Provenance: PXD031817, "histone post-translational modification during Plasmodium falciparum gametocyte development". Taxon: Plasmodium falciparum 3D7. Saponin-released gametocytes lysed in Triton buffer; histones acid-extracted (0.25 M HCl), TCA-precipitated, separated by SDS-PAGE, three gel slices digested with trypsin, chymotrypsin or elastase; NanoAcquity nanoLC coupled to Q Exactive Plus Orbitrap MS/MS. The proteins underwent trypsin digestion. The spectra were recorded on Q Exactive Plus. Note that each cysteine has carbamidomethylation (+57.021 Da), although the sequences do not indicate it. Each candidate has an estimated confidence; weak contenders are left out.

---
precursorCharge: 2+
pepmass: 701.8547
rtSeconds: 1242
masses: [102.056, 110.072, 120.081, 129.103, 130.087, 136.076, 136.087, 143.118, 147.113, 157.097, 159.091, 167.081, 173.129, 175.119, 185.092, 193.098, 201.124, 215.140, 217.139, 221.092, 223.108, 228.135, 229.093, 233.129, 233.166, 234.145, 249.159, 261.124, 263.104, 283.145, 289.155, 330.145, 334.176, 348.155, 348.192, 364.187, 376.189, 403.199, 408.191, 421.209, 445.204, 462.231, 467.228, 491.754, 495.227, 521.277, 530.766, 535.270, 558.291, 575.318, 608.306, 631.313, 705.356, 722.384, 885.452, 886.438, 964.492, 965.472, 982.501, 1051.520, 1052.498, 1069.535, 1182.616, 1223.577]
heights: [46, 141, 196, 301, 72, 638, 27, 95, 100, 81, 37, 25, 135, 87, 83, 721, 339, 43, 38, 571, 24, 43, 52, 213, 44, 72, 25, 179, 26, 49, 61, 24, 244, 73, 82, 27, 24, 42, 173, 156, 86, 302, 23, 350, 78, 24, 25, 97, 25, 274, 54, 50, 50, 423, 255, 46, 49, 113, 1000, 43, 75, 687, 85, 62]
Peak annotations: 120.081: Imm-F, 129.103: y1-H2O, 130.087: y1-NH3, 136.076: Imm-Y, 147.113: y1, 157.097: int(SP-CO), 167.081: int(SP-H2O), 173.129: int(IS-CO), 185.092: int(SP), 193.098: a2, 201.124: int(IS), 221.092: b2, 228.135: int(IN), 229.093: int(NN), 233.129: int(PY-CO), 234.145: y2, 261.124: int(PY), 330.145: int(SPY-H2O), 334.176: b3, 348.155: int(SPY), 348.192: y3, 364.187: int(YIS), 403.199: b4-H2O, 408.191: int(PYF), 421.209: b4, 445.204: y4-NH3, 462.231: y4, 491.754: y8++, 495.227: int(SPYF), 521.277: int(PYFI), 535.270: y9++, 558.291: y5-NH3, 575.318: y5, 705.356: y6-NH3, 722.384: y6, 885.452: y7, 964.492: y8-H2O, 965.472: y8-NH3, 982.501: y8, 1051.520: y9-H2O, 1052.498: y9-NH3, 1069.535: y9, 1182.616: y10
Putative IDs:
- GYISPYFINNSK (very high)
Modifications: none
Chemical formula: C66H95N15O19
Calculated monoisotopic mass: 1401.6929 Da
Precursor mass error: +1.4 ppm
Cleavages seen: 10 of 11
Protein: Heat shock protein 60 (PF3D7_1015600, Q8IJN9)
Protein positions: 227-238
Taxon: Plasmodium falciparum
Order taken from the database: G1-Y2